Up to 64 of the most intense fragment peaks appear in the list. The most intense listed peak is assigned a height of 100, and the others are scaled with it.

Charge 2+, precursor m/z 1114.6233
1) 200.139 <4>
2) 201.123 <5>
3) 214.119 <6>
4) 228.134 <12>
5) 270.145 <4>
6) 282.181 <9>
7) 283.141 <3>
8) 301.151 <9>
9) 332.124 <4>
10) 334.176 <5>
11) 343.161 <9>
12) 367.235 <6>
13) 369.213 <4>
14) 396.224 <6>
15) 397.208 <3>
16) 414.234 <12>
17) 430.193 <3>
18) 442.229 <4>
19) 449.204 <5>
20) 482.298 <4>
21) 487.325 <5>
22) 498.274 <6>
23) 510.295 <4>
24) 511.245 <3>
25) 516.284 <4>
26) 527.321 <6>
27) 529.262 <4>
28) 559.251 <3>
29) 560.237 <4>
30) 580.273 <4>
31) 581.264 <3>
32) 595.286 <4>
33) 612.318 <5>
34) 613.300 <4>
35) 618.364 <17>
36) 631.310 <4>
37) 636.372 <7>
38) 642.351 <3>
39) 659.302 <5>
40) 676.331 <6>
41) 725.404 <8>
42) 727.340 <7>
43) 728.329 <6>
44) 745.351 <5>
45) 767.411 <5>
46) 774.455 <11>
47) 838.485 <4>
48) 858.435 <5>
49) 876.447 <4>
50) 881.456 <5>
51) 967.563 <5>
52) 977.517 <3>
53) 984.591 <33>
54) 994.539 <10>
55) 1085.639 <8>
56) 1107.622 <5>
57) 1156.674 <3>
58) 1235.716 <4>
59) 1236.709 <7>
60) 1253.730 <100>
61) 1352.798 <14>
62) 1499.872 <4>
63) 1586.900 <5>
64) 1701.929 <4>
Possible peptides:
1. LSVNLDSFVPATPLGVMNLLK: 99%
Intensity explained: 75%
Backbone bonds with an ion: 13 of 20
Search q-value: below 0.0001
Taxon: Helicobacter cinaedi
Order not fixed by the main ion series: L1-S2, V3-N4, P13-L14, G15-V16, N18-K21
Marked peaks: 487.325 = y4, 618.364 = y5, 774.455 = y7, 984.591 = y9, 1085.639 = y10, 1156.674 = y11, 1253.730 = y12, 1352.798 = y13, 1499.872 = y14, 1586.900 = y15, 1701.929 = y16, 201.123 = b2, 414.234 = b4, 527.321 = b5, 642.351 = b6, 876.447 = b8, 967.563 = y9-NH3, 1235.716 = y12-H2O, 1236.709 = y12-NH3, 282.181 = b3-H2O, 396.224 = b4-H2O, 397.208 = b4-NH3, 510.295 = b5-NH3, 858.435 = b8-H2O, 200.139 = int NL-CO, 214.119 = int VN, 228.134 = int NL, 270.145 = int PAT, 283.141 = int SVN-H2O, 301.151 = int SVN, 334.176 = int SFV, 343.161 = int NLD, 367.235 = int PLGV, 369.213 = int VPAT, 430.193 = int NLDS, 442.229 = int VNLD, 449.204 = int DSFV, 498.274 = int PLGVM, 612.318 = int PLGVMN

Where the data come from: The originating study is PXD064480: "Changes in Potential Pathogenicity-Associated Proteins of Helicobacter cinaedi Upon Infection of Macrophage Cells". The sample was prepared from Helicobacter cinaedi CCUG 18818 = ATCC BAA-847. Proteins were cut into peptides with trypsin. Source instrument: Q Exactive HF.